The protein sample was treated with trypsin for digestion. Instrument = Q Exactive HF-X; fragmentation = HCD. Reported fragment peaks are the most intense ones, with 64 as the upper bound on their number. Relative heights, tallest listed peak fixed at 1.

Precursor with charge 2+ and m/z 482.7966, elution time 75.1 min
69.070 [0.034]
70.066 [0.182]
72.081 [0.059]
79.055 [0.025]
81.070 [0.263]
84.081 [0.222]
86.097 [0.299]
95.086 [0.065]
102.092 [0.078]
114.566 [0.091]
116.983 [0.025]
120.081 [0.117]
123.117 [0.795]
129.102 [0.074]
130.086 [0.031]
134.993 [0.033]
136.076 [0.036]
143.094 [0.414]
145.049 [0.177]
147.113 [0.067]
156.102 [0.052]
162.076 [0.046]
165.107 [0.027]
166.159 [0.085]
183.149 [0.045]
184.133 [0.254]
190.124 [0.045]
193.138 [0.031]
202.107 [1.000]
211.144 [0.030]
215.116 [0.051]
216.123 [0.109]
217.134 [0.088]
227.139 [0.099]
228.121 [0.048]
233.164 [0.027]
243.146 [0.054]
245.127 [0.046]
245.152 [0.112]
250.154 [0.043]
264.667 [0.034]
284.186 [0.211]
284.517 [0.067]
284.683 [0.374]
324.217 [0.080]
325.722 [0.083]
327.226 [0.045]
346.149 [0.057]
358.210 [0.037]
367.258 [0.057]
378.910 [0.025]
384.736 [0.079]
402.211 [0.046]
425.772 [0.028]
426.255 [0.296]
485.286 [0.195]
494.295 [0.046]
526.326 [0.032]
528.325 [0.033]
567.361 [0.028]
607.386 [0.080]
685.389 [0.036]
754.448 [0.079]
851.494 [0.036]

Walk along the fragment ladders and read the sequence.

The 2+ precursor at m/z 482.7966 corresponds to a neutral mass of 963.579 Da.

y-ion ladder, read starting at the C-terminus, from H2O plus a proton (19.018):
y1 147.113: +128.095 = K
y 494.295: +347.182 = residues left unassigned
y 607.386: +113.091 = L/I
y 754.448: +147.062 = F
y 851.494: +97.046 = P
How far from the last y ion to MH+? 113.09 = L/I

The b-ion series, read from the N-terminus, with a start of 1.007 (one proton):
b2 211.144: +210.137 = perhaps L/I + P (order unknown)
b3 358.210: +147.066 = F

From these steps alone: LPFL[gap 347.182]K. Leu and Ile weigh the same, so both are written L.

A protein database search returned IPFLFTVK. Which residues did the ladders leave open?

Gap 347.182 -> FTV (347.185)
Peptide mass: 963.579 Da (calculated).

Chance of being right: 0.99
Fragment annotation: imm(P) at 70.066; imm(V) at 72.081; imm(K-17) at 84.081; imm(L/I) at 86.097; imm(F) at 120.081; y_1-18 at 129.102; y_1-17 at 130.086; y_1 at 147.113; a_2 at 183.149; b_2 at 211.144; b_3 at 358.210; y_7(2+) at 426.255; y_4 at 494.295; y_5 at 607.386; y_6 at 754.448; y_7 at 851.494